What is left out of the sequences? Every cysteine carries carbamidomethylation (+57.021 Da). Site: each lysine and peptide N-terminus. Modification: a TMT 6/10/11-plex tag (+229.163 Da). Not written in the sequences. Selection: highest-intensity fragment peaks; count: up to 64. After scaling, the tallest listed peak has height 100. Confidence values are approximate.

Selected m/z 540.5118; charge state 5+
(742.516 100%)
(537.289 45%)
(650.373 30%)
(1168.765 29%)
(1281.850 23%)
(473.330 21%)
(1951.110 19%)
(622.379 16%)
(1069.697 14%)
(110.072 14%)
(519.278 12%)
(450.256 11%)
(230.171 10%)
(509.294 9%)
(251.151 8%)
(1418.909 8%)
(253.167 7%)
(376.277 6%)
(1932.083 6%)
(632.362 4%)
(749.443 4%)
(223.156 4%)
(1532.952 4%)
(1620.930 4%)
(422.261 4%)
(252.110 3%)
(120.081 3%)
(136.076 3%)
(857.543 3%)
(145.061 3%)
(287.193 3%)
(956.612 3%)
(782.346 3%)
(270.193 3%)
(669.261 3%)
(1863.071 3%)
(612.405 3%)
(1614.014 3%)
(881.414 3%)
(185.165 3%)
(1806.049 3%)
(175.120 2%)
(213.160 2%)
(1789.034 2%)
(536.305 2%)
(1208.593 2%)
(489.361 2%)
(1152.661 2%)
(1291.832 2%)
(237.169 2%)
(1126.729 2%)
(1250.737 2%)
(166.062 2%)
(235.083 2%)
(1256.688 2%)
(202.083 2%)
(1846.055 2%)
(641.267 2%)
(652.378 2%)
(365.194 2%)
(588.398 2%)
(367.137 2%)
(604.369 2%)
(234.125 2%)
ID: GYSLVSGGTDNHLVLVDLRPK
Match probability: 99%
PTMs: only the fixed ones | Protein's organism: Homo sapiens
Ions assigned:
110.072 imm(H)
136.076 imm(Y)
145.061 internal SG
185.165 internal LV-CO
202.083 internal SGG
213.160 internal LV
223.156 internal HL-CO
230.171 tag ion
237.169 y2²⁺
251.151 internal HL
252.110 internal NH
270.193 internal LR
287.193 b1
365.194 internal NHL
367.137 internal DNH
376.277 y1
422.261 a2
450.256 b2
473.330 y2
509.294 a3
519.278 b3-H2O
537.289 b3
612.405 y3-NH3
622.379 a4
632.362 b4-H2O
650.373 b4
742.516 y4
749.443 b5
857.543 y5
956.612 y6
1069.697 y7
1168.765 y8
1281.850 y9
1418.909 y10
1532.952 y11
1789.034 y14-NH3
1806.049 y14
1846.055 y15-NH3
1863.071 y15
1932.083 y16-H2O

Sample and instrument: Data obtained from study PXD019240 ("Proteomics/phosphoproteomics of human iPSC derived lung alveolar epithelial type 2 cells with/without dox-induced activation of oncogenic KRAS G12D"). The biological source of the sample is Homo sapiens. Sample details: strain: iPSC line with NKX2-1 GFP and SFTPC tdTomato reporters; material: iPSC-derived alveolar epithelial type 2 cells; genotype: doxycycline-inducible KRAS G12D in AAVS1; extract: whole proteome; tmt mix: doxycycline vs vehicle. The proteins underwent trypsin digestion. Measurements were performed with Q Exactive HF-X as the instrument. Charge deconvolution was applied to those fragments whose charge was readable.